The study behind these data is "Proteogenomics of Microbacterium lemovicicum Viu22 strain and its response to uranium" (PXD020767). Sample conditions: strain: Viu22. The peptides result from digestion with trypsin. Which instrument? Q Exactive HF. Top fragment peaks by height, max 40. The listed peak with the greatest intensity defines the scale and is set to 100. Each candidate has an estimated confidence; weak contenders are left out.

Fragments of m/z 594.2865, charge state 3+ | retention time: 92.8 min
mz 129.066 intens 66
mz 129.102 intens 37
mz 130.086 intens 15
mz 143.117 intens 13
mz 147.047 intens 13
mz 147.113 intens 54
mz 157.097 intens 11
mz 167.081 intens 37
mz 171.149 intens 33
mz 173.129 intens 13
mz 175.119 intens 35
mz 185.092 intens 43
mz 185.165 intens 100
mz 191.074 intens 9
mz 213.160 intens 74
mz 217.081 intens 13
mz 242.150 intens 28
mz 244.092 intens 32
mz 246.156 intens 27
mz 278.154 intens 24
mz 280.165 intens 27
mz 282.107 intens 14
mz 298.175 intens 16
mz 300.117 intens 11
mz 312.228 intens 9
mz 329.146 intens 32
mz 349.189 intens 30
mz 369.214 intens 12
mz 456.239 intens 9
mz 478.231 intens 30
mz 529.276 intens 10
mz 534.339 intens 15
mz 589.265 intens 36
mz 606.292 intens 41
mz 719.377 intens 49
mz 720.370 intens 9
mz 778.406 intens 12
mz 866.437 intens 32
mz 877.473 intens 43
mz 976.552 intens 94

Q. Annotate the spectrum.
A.
m/z 147.113: y1 +K
m/z 278.154: y2 +M
m/z 349.189: y3 +A
m/z 478.231: y4 +E
m/z 606.292: y5 +Q
m/z 719.377: y6 +L
m/z 866.437: y7 +F
m/z 129.066: b2 +GA
m/z 244.092: b3 +D
m/z 129.102: y1-18
m/z 130.086: y1-17
m/z 589.265: y5-17
m/z 280.165: PSL-18 internal
m/z 282.107: DPS-18 internal
m/z 298.175: PSL internal
m/z 300.117: DPS internal
m/z 329.146: QEA internal
m/z 369.214: PSLA internal

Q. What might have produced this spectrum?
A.
- GADPSLASSEFLQEAMK	confident, 99%
Probable co-eluting peptide: IVVVEDFVLR (2+), giving y1 175.119, b2 213.160, b3 312.228, y4 534.339, y6 778.406, y7 877.473, y8 976.552